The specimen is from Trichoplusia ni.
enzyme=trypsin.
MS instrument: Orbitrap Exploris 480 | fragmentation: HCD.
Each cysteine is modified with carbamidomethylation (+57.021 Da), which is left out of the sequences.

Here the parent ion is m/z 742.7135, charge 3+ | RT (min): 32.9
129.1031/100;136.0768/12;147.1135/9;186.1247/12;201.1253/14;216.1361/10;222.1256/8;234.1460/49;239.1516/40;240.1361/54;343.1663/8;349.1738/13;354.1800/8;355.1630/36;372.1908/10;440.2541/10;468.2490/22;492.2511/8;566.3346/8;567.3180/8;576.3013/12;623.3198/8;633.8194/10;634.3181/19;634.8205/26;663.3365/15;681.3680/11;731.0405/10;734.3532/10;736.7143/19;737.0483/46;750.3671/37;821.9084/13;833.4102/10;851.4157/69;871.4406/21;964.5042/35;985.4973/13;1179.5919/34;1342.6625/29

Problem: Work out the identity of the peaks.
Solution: 147.1135 [y1 +K]; 234.1460 [y2 +S]; 349.1738 [y3 +D]; 576.3013 [y5 +NL]; 663.3365 [y6 +S]; 750.3671 [y7 +S]; 851.4157 [y8 +T]; 964.5042 [y9 +L]; 1179.5919 [y11 +SQ]; 1342.6625 [y12 +Y]; 821.9084 [y15++ +DGK]; 871.4406 [y16++ +V]; 985.4973 [y18++ +DI]; 372.1908 [b3 +QKD]; 129.1031 [y1-H2O]; 216.1361 [y2-H2O]; 833.4102 [y8-H2O]; 239.1516 [b2-H2O]; 240.1361 [b2-NH3]; 354.1800 [b3-H2O]; 355.1630 [b3-NH3]; 468.2490 [b4-NH3]; 566.3346 [b5-H2O]; 567.3180 [b5-NH3]; 681.3680 [b6-H2O]; 623.3198 [b11-NH3++]; 736.7143 [precursor-H2O+++]; 737.0483 [precursor-NH3+++]; 186.1247 [int(GK)]; 343.1663 [int(NLD)]; 492.2511 [int(YSQL)]; 136.0768 [immonium Y]

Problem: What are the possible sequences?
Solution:
1. QKDIVDGKYSQLTSSNLDSK (99%)

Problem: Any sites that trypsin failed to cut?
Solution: After K2 and K8; 2 in total.

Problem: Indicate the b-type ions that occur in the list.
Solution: b3.